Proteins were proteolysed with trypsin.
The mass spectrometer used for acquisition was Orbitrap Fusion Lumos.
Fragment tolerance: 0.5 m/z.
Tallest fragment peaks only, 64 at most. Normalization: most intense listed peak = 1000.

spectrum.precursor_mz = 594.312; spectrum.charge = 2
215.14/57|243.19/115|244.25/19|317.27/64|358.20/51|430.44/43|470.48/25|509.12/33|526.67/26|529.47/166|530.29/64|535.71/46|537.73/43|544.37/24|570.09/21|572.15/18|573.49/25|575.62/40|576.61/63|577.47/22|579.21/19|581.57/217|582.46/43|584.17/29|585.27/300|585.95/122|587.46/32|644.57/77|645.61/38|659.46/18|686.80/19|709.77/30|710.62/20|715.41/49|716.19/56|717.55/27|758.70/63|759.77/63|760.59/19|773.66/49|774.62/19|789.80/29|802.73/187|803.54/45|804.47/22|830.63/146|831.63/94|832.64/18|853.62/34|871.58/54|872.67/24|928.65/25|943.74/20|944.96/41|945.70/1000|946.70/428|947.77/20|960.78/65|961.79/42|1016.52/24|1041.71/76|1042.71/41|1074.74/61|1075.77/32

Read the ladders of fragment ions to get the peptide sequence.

The neutral mass is 1186.609 Da for the 2+ precursor at m/z 594.312.

From the C-terminus, the y series, with water plus one proton (19.018) as its origin:
y ion 317.27: +298.25 = residues left unassigned
y ion 430.44: +113.17 = L/I
y ion 529.47: +99.03 = V
y ion 644.57: +115.10 = D
y ion 773.66: +129.09 = E
y ion 830.63: +56.97 = G
y ion 945.70: +115.07 = D
y ion 1074.74: +129.04 = E
Going from the last y ion to the whole peptide (MH+): 112.88 = L/I

b series | from N-terminus | start H+ (1.007):
b2 243.19: +242.18 = a gap that fits E + L/I, or K/Q + N (order open)
b3 358.20: +115.01 = D
b ion 544.37: +186.17 = a gap that fits W, or A + D, or E + G, or S + V (order open)
b ion 659.46: +115.09 = D
b ion 871.58: +212.12 = a gap that fits D + P, or L/I + V (order open)
b ion 1041.71: +170.13 = a gap that fits A + V, or G + L/I (order open)
Step from the last b ion to MH+ less water: 127.90 = K/Q

Putting the steps together: LEDGEDVL[gap 170.13](K/Q). This is not a full sequence. Leu and Ile weigh the same, so both are written L.

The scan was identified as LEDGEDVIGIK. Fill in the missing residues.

GI weighs 170.106, for the gap of 170.13.
Total: 1186.608 Da calculated, 1186.609 Da from the precursor.

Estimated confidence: 0.99
Fragment matches:
b2 243.19
y3 317.27
b3 358.20
y4 430.44
y5 529.47
y5+i 530.29
b5 544.37
precursor-H2O^2 585.27
y6 644.57
y6+i 645.61
b6 659.46
y7 773.66
y7+i 774.62
y8 830.63
y8+i 831.63
b8-H2O 853.62
b8 871.58
b8+i 872.67
y9 945.70
y9+i 946.70
b10 1041.71
b10+i 1042.71
y10 1074.74
y10+i 1075.77